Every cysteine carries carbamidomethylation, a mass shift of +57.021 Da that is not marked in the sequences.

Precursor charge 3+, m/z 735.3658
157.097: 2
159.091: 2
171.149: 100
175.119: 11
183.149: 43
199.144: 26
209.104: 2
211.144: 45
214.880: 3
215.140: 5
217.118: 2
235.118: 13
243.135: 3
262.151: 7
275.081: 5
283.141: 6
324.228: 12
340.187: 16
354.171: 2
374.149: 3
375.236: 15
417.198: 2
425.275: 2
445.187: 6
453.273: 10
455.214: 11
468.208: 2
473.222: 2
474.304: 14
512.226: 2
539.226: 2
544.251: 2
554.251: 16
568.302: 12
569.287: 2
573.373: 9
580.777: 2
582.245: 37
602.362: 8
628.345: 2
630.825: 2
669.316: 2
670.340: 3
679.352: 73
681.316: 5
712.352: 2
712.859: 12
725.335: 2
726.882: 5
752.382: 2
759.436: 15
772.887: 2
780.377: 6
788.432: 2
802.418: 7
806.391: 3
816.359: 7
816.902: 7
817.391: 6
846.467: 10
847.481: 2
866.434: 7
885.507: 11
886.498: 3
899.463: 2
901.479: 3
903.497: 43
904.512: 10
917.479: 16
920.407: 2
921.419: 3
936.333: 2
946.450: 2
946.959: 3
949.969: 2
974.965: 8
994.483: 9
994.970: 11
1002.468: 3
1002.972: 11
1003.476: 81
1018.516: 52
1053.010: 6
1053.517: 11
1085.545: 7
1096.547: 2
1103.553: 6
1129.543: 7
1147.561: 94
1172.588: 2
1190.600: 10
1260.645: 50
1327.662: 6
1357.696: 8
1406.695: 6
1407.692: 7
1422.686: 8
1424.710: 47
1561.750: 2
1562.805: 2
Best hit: VVGGCVAHPHSWPW[Dioxidation]QVSLR
How sure: likely, 80%
Close rivals: VVGGCVAHPHSW[Dioxidation]PWQVSLR (long shot, 5%)
The site of the modification is ambiguous.
Protein match: Plasminogen (PLG, P00747)
Labelled peaks for the first candidate: imm. W at 159.091, a2 at 171.149, y1 at 175.119, b2 at 199.144, int GGC at 275.081, int VGGC at 374.149, y3 at 375.236, b5-H2O at 455.214, b5 at 473.222, y4 at 474.304, y5 at 602.362, y17^3+ at 669.316, y11^2+ at 712.859, a8 at 752.382, y12-NH3^2+ at 772.887, b8 at 780.377, y6-H2O at 802.418, y13^2+ at 816.902, y14^2+ at 866.434, y7-H2O at 899.463, y7 at 917.479, y15^2+ at 946.450, y15^2+ isotope at 946.959, y16^2+ at 974.965, y17-H2O^2+ at 994.483, y17-NH3^2+ at 994.970, y17^2+ at 1003.476, y18^2+ at 1053.010, y18^2+ isotope at 1053.517, y8-H2O at 1085.545, y8 at 1103.553, y9-H2O at 1172.588, y9 at 1190.600, y10 at 1327.662, y11-H2O at 1406.695, y11-NH3 at 1407.692, y11 at 1424.710, y12 at 1561.750

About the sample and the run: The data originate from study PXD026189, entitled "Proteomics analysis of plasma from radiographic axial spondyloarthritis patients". Material from Homo sapiens was analysed. The sample: material: depleted plasma; treatment: adalimumab; clinical group: axial spondyloarthritis, non-responder. The proteins were cleaved with trypsin. Spectrometer: Q Exactive HF.